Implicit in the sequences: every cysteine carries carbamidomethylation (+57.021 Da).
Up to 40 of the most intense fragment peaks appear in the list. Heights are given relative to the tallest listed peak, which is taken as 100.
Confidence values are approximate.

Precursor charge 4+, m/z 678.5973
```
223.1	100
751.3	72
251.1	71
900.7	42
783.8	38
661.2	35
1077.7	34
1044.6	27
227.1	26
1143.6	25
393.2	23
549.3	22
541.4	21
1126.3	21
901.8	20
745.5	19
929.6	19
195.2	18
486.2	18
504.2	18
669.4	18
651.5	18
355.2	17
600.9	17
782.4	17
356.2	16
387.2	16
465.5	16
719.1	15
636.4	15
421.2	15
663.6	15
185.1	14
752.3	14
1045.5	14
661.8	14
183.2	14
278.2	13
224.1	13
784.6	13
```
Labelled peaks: 541.4 y4, 669.4 y5, 782.4 y6, 929.6 y7, 465.5 y7++, 1044.6 y8, 1143.6 y9, 636.4 y10++, 900.7 y16++, 600.9 y16+++, 1077.7 y19++, 719.1 y19+++, 1126.3 y20++, 751.3 y20+++, 783.8 y21+++, 251.1 b2, 387.2 y3-NH3, 223.1 a2, 1045.5 y8 isotope
Rank 1: SYLPPPEQPSSGSLKVDFLQHQEK - 99%
Modifications: none | Theoretical neutral mass: 2710.3602 Da | Explained intensity: 61% | Backbone bonds with an ion: 12 of 23 | Taxon: Mus musculus | Residues the ladder does not order: S1-Y2, P6-Q8, P9-L14, H21-K24

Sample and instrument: Sample: Mus musculus. Digestion enzyme: trypsin. MS2 resolution: low (0.5 m/z tolerance).